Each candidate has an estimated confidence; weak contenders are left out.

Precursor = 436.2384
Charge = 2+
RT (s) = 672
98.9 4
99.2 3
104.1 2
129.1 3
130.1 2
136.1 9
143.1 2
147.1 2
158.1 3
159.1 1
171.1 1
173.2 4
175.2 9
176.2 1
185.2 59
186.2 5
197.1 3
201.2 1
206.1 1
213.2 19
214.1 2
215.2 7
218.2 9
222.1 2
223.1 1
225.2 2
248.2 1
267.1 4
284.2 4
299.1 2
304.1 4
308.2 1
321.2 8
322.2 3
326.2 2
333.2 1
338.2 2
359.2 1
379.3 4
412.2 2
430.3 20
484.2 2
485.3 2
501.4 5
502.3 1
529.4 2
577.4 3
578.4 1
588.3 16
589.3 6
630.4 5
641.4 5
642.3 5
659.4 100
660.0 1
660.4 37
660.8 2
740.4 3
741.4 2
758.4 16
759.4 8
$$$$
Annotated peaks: 175.2 = y1, 338.2 = y2, 501.4 = y3, 588.3 = y4, 659.4 = y5, 758.4 = y6, 213.2 = b2, 284.2 = b3, 158.1 = y1-NH3, 484.2 = y3-NH3, 641.4 = y5-H2O, 740.4 = y6-H2O, 185.2 = a2, 136.1 = Imm-Y, 502.3 = y3 13C, 589.3 = y4 13C, 759.4 = y6 13C
Rank 1: LVASYYR 99%
Modifications: none | Calculated monoisotopic mass: 870.4600 Da | Precursor error: +2.6 ppm | Bonds covered: 6 of 6 | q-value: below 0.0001 | Protein match: AAA family ATPase, CDC48 subfamily (Nmar_0101, A9A140) | Residues: 716-722 | Order taken from the database: none

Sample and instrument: The origin of the sample is Nitrosopumilus maritimus SCM1. Protein cleavage by trypsin. These spectra were measured on Orbitrap Fusion. MS2 resolution: low (0.5 m/z tolerance).